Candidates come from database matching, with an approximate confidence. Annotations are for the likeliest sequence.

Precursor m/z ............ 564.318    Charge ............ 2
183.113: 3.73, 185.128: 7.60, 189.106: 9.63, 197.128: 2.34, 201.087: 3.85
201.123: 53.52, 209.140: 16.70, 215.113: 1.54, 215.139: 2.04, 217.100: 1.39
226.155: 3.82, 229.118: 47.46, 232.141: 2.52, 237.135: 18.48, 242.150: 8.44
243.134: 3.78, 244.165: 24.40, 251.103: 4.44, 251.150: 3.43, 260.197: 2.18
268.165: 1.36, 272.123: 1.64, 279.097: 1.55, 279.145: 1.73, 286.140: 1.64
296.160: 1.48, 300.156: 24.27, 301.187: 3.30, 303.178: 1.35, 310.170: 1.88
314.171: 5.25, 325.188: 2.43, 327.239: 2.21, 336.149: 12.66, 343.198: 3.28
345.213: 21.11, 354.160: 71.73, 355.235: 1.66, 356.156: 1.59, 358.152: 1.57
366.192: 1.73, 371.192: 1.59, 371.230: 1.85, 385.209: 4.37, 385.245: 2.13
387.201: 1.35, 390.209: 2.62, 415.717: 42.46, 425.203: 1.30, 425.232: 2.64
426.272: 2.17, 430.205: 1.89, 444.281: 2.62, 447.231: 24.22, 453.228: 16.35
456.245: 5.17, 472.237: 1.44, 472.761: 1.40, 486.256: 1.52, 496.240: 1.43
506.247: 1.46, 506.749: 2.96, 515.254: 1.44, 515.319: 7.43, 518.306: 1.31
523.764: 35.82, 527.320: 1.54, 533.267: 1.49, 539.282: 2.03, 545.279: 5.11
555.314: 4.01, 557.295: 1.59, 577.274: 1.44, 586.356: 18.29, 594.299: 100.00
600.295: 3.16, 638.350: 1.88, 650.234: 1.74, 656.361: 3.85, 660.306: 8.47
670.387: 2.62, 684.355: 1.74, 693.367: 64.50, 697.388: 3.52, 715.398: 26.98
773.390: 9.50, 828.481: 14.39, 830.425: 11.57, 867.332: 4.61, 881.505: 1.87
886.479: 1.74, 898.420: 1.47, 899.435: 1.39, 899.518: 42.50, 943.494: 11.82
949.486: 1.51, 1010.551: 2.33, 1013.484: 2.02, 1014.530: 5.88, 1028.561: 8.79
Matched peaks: 201.12 a_2; 226.16 y_2-H2O; 229.12 b_2; 244.17 y_2; 272.12 int. EAA; 296.16 int. EAL-H2O; 300.16 b_3; 314.17 int. EAL; 343.20 int. AAVT; 345.21 y_3; 371.19 int. EAAV; 385.21 int. ALEA; 426.27 y_4-H2O; 444.28 y_4; 515.32 y_5; 555.31 precursor-H2O^2+; 586.36 y_6; 656.36 a_7; 684.36 b_7; 697.39 y_7-H2O; 715.40 y_7; 828.48 y_8; 881.51 y_9-H2O; 899.52 y_9; 1010.55 y_10-H2O; 1028.56 y_10
Top hit: VEALEAAVTPK [99%]
Mods: none
Theoretical neutral mass: 1126.6234 Da
Intensity explained: 36%
Bond coverage: 9 of 10
Taxon: Chlorobaculum tepidum
Observed mass: 1126.621 Da
Probable co-eluting peptide: IAGLLDNQAGR (2+), giving 185.13 b_2; 232.14 y_2; 242.15 b_3; 303.18 y_3; 355.24 b_4; 545.28 y_5; 660.31 y_6; 773.39 y_7; 886.48 y_8; 943.49 y_9; 1014.53 y_10

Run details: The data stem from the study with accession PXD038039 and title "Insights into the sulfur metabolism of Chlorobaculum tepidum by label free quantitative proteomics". Sample species: Chlorobaculum tepidum TLS. Digested with trypsin. The method of fragmentation was HCD.